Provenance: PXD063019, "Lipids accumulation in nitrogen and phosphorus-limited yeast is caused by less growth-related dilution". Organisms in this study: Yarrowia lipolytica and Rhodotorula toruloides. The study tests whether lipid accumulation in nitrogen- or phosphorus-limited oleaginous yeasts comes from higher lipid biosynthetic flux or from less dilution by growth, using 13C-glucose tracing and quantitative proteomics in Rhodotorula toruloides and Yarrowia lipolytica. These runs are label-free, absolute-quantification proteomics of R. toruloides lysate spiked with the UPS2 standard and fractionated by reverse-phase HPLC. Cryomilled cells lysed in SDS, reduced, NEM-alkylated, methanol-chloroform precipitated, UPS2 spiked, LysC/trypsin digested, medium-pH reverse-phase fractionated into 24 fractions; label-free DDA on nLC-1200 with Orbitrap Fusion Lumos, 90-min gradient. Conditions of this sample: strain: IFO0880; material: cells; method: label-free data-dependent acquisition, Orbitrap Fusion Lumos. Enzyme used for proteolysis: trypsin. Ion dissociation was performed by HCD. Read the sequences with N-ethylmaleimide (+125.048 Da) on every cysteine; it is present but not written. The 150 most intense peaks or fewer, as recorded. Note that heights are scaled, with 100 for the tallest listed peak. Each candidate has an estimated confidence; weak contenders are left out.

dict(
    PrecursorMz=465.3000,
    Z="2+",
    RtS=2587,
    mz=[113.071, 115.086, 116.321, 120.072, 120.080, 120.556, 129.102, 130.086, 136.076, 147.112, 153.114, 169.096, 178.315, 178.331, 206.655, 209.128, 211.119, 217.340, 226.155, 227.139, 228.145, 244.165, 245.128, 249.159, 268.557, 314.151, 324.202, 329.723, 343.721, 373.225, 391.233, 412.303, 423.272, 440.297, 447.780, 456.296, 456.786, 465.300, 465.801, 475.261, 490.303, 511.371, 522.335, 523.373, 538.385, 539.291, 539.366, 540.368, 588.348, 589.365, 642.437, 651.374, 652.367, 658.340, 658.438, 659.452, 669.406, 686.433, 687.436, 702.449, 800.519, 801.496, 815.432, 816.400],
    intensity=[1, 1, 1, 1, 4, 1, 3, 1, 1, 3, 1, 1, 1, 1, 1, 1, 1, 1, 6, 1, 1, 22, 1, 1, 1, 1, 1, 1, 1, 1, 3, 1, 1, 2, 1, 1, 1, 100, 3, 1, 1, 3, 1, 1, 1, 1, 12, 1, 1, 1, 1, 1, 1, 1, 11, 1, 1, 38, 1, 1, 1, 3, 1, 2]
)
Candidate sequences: {"ARLVVFPK": "99%"}
Modified residues: none | Formula: C45H76N12O9 | Calculated mass: 928.5858 Da | Mass error: -0.4 ppm | Matched intensity: 93% | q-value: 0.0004
Interpreted peaks:
* 147.112 = y_1
* 244.165 = y_2
* 391.233 = y_3
* 490.303 = y_4
* 589.365 = y_5
* 702.449 = y_6
* 228.145 = b_2
* 440.297 = b_4
* 539.366 = b_5
* 686.433 = b_6
* 343.721 = b_6²⁺
* 129.102 = y_1-H2O
* 130.086 = y_1-NH3
* 226.155 = y_2-H2O
* 227.139 = y_2-NH3
* 373.225 = y_3-H2O
* 211.119 = b_2-NH3
* 324.202 = b_3-NH3
* 423.272 = b_4-NH3
* 522.335 = b_5-NH3
* 669.406 = b_6-NH3
* 412.303 = a_4
* 511.371 = a_5
* 658.438 = a_6
* 456.296 = p-H2O²⁺
* 456.786 = p-NH3²⁺
* 465.300 = p²⁺
* 245.128 = internal-FP
* 120.080 = imm(F)
* 465.801 = p²⁺ 13C
* 540.368 = b_5 13C
* 687.436 = b_6 13C